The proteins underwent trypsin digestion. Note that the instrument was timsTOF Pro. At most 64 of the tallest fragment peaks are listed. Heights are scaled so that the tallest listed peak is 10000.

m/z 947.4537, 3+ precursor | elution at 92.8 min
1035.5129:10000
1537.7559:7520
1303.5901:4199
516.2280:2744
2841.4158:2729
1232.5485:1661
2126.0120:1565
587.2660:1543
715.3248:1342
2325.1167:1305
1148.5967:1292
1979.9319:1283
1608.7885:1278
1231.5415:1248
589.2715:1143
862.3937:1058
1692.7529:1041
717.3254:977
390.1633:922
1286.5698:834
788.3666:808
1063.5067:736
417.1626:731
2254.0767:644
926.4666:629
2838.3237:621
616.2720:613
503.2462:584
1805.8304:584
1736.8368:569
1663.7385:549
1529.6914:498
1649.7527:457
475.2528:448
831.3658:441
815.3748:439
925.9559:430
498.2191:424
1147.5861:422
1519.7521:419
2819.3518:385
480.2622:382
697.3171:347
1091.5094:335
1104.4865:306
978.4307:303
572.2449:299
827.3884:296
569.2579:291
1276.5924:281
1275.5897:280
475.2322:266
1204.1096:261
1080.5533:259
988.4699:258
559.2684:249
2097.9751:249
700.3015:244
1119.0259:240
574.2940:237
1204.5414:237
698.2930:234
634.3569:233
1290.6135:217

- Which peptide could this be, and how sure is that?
  SDVDVAQFQNQAPEYLPLSEEFWK
Match confidence: firm, 99%

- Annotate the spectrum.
  390.1633 [int. PEY] | 417.1626 [b4+] | 475.2322 [int. AQFQ] | 480.2622 [y3+] | 498.2191 [b5-H2O+] | 503.2462 [int. PEYL] | 516.2280 [b5+] | 559.2684 [a6+] | 569.2579 [b6-H2O+] | 587.2660 [b6+] | 697.3171 [b7-H2O+] | 698.2930 [b7-NH3+] | 715.3248 [b7+] | 862.3937 [b8+] | 925.9559 [y15++] | 1035.5129 [y8+] | 1063.5067 [y17++] | 1104.4865 [b10+] | 1119.0259 [y18-NH3++] | 1148.5967 [y9+] | 1232.5485 [b11+] | 1275.5897 [a12+] | 1276.5924 [a12+ iso1] | 1286.5698 [b12-NH3+] | 1303.5901 [b12+] | 1519.7521 [y12-H2O+] | 1529.6914 [b14+] | 1537.7559 [y12+] | 1608.7885 [y13+] | 1692.7529 [b15+] | 1736.8368 [y14+] | 1805.8304 [b16+] | 2126.0120 [y17+] | 2254.0767 [y18+] | 2325.1167 [y19+]